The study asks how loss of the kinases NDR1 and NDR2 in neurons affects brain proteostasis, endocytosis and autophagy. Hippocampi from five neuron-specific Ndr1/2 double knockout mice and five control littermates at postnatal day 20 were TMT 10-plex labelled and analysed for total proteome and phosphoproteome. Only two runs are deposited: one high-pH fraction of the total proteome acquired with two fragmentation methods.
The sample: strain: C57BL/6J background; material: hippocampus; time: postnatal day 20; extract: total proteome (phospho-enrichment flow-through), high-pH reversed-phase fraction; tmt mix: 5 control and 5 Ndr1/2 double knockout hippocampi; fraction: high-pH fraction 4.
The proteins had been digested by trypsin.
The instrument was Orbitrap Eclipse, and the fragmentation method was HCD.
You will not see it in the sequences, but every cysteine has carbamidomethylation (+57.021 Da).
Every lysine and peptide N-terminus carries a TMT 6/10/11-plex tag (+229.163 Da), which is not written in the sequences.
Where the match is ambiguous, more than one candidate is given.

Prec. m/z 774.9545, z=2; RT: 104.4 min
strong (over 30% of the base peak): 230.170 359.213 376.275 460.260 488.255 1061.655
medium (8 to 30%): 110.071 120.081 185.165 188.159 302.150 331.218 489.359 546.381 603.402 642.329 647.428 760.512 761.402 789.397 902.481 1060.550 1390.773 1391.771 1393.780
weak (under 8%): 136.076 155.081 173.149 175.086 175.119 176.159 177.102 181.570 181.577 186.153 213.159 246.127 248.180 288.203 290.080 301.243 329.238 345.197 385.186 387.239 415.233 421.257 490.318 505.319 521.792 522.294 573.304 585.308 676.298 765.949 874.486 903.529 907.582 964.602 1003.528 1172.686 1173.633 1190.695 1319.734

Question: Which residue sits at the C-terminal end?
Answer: It is lysine (K).

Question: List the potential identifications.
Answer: EEPGFLTGLK
Assignment confidence: 0.99
Other possibilities: none close

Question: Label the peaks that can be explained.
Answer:
F immonium 120.081
internal PG 155.081
whole tag 230.170
internal PGF 302.150
a(1)+ 331.218
b(1)+ 359.213
y(1)+ 376.275
internal PGFL 415.233
a(2)+ 460.260
b(2)+ 488.255
y(2)+ 489.359
y(3)+ 546.381
internal PGFLTG 573.304
b(3)+ 585.308
b(4)+ 642.329
y(4)+ 647.428
y(5)+ 760.512
a(5)+ 761.402
parent-H2O++ 765.949
b(5)+ 789.397
a(6)+ 874.486
b(6)+ 902.481
y(6)+ 907.582
y(7)+ 964.602
b(7)+ 1003.528
b(8)+ 1060.550
y(8)+ 1061.655
y(9)-H2O+ 1172.686
b(9)+ 1173.633
y(9)+ 1190.695

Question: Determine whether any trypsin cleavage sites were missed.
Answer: No site was missed.

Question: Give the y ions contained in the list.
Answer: y1, y2, y3, y4, y5, y6, y7, y8 and y9.

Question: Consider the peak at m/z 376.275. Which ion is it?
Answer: The identity of the m/z 376.275 peak is y(1)+: the last residue (K), charge 1+.